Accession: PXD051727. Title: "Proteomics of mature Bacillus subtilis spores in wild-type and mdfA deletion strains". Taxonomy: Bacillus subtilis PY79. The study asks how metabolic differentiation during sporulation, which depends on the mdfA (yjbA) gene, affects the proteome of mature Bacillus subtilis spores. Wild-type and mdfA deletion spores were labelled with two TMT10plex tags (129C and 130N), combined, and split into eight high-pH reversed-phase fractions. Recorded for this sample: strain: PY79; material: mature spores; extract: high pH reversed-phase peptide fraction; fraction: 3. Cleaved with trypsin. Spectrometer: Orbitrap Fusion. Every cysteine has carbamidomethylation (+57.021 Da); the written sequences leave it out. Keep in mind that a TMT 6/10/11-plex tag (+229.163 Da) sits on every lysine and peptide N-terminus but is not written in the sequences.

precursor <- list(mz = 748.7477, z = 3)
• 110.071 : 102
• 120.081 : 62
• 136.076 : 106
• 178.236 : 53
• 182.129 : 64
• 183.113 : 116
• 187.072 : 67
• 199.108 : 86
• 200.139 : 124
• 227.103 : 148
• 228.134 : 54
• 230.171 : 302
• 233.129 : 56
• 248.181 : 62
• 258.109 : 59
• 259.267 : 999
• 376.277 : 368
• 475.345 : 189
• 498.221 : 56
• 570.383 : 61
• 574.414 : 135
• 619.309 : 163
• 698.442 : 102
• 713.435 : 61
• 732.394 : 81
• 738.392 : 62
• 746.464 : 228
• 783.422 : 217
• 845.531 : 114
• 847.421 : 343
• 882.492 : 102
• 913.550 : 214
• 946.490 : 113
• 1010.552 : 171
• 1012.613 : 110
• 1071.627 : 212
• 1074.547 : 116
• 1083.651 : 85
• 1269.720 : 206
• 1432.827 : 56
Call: M(ox)NQIDVQVPEVGDVVK
Probability: 99%
Chemical formula: C92[13C]8H168N22[15N]2O31S; Calculated mass: 2243.2237 Da; Precursor mass error: -1.1 ppm; Bonds covered: 11 of 15; From protein: Small ribosomal subunit protein bS1 homolog (ypfD, P38494); Protein's organism: Bacillus subtilis; Precursor neutral mass: 2243.221 Da
Ion assignments: intact tag at 230.171; y1 at 376.277; y2 at 475.345; internal PEVGD at 498.221; y3 at 574.414; b3 at 619.309; b4 at 732.394; y5 at 746.464; b5-CH4SO at 783.422; y6 at 845.531; b5 at 847.421; b6-CH4SO at 882.492; b6 at 946.490; b7-CH4SO at 1010.552; y8 at 1071.627; b7 at 1074.547